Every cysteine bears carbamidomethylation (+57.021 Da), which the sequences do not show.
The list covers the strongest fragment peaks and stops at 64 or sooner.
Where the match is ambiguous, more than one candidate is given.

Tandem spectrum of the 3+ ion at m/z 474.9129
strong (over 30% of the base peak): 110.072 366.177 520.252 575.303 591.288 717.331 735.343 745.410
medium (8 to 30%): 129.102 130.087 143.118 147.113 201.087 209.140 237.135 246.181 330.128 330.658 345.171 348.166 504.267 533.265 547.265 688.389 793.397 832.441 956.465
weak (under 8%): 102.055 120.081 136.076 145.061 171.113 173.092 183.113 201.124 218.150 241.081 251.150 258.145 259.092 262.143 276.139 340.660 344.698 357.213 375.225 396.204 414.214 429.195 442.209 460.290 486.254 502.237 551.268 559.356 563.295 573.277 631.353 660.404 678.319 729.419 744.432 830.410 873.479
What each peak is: [(102.055, "immonium E"), (110.072, "immonium H"), (129.102, "y1-H2O"), (130.087, "y1-NH3"), (143.118, "internal GL-CO"), (145.061, "internal SG"), (147.113, "y1"), (171.113, "internal GL"), (173.092, "internal AE-CO"), (201.087, "internal AE"), (209.140, "a2"), (237.135, "b2"), (241.081, "internal EE-H2O"), (246.181, "y2"), (258.145, "internal SGL"), (259.092, "internal EE"), (330.128, "internal AEE"), (330.658, "b7-H2O++"), (344.698, "y6++"), (348.166, "b3-H2O"), (357.213, "y3-H2O"), (366.177, "b3"), (375.225, "y3"), (396.204, "y12+++"), (429.195, "internal AEEV"), (486.254, "y4-H2O"), (502.237, "b5-H2O"), (504.267, "y4"), (520.252, "b5"), (563.295, "a6"), (573.277, "b6-H2O"), (575.303, "y5"), (591.288, "b6"), (678.319, "b7"), (688.389, "y6"), (717.331, "b8-H2O"), (735.343, "b8"), (745.410, "y7"), (830.410, "b9-H2O"), (832.441, "y8")]
Best candidate: HVEPGASGLAEEVK
P(correct): 99%
Other possibilities: -
Modifications: none; Elemental formula: C61H99N17O22; Bond coverage: 11 of 13; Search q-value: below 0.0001; Source protein: Uncharacterized protein (SMACR_06292, A0A8S8ZWH9); Location: 256-269; Taxon: Sordaria macrospora; Stretches of unproven order: H1-V2, P4-G5

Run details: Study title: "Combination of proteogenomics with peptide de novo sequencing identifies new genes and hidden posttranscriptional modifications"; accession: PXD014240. The sample was obtained from Sordaria macrospora. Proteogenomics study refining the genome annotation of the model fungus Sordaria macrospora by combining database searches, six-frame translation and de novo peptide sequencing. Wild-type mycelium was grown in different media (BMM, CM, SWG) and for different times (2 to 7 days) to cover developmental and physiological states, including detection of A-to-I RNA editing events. The sample: strain: R19027 (wild type); genotype: wild type; genome: PRJNA391581; material: mycelium; time: 7 days; medium: BMM liquid medium; method: trypsin digestion, pH 8. The digestion used trypsin.